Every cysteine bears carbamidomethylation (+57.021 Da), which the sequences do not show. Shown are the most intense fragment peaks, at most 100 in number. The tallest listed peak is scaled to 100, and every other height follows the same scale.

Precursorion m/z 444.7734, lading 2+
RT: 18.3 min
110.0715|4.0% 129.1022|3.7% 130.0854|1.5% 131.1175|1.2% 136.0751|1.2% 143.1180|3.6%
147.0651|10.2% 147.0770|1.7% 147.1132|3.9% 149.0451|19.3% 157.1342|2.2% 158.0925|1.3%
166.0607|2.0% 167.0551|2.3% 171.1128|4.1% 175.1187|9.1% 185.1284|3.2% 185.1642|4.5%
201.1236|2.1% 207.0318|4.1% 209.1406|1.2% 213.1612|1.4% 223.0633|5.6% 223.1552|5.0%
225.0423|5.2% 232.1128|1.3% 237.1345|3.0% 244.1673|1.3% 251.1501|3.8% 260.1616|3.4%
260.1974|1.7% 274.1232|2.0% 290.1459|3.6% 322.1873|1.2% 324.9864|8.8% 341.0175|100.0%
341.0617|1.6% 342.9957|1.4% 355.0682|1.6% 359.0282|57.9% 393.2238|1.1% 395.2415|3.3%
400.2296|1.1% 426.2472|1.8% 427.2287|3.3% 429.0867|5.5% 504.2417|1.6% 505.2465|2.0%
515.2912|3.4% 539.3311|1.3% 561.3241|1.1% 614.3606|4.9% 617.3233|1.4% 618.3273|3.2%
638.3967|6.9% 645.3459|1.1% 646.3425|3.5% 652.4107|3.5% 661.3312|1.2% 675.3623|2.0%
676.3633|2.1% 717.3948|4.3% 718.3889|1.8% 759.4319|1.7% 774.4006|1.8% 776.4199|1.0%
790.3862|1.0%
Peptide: VHLAHALK
Probability correct: 60%
Neutral mass: 887.532 Da
Peak annotations:
110.0715 imm(H)
147.1132 y1
129.1022 y1-H2O
652.4107 y6
395.2415 y7(2+)
237.1345 b2
260.1974 y2
130.0854 y1-NH3
539.3311 y5
209.1406 a2

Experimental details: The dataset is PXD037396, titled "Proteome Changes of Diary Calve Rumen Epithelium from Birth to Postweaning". The material is from Bos taurus. The sample: strain: Holstein; material: rumen epithelium. Cleaved with trypsin. Measured on Q Exactive HF (HCD).